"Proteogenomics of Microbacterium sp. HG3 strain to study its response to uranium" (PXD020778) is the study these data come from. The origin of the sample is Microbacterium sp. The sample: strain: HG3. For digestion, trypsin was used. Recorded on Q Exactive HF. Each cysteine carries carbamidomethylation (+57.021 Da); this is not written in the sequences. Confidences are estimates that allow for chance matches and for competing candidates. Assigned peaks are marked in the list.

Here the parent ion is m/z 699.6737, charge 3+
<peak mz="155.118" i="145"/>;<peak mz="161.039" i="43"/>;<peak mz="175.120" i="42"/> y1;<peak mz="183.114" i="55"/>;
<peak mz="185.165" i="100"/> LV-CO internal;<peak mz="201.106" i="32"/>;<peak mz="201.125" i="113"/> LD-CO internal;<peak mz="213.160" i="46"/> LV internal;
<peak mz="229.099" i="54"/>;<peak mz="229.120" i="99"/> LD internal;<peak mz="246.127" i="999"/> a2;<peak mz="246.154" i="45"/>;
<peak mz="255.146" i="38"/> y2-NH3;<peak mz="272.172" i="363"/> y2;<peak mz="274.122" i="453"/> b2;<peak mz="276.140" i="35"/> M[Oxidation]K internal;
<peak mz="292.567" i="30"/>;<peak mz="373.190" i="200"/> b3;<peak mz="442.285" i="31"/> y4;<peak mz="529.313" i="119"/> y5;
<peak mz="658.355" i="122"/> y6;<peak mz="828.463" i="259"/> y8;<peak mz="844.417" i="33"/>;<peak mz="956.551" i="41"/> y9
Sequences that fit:
1) CLVLDYDDM[Oxidation]KGIESGIPR [0.99]
Modifications: oxidation on M9; Chemical formula: C89H145N23O31S2; Theoretical neutral mass: 2095.9918 Da; Matched intensity: 88%; Protein: Endonuclease NucS (nucS, A0AAJ5VBD1)